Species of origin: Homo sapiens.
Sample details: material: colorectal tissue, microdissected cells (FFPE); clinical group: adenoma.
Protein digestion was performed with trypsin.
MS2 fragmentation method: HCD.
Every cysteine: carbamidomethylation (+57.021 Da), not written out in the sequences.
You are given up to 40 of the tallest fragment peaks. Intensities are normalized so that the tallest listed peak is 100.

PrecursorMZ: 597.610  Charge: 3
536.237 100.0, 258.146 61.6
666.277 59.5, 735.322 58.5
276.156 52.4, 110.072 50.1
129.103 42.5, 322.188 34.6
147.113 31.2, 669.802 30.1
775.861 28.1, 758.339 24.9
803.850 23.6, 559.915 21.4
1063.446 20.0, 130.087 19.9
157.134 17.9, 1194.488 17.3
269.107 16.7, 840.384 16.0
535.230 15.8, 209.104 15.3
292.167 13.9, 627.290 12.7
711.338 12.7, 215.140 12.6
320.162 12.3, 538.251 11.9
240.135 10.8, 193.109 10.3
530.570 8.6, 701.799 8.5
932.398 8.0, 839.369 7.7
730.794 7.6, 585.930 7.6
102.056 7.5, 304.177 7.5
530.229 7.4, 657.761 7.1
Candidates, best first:
1) LAHMTARNENDFDEK (0.99)
PTMs: none
Elemental formula: C74H115N23O27S
Calculated mass: 1789.8053 Da
Cleavages seen: 7 of 14
Source protein: Mesoderm induction early response protein 1 (MIER1, Q8N108)
Labelled peaks: 147.113 y1, 276.156 y2, 538.251 y4, 669.802 y11^2, 735.322 y12^2, 803.850 y13^2, 536.237 y13^3, 839.369 y14^2, 559.915 y14^3, 322.188 b3, 627.290 b11^2, 758.339 b13^2, 129.103 y1-18, 130.087 y1-17, 258.146 y2-18, 304.177 b3-18, 157.134 a2, 209.104 int AH, 269.107 int HM, 102.056 imm E, 110.072 imm H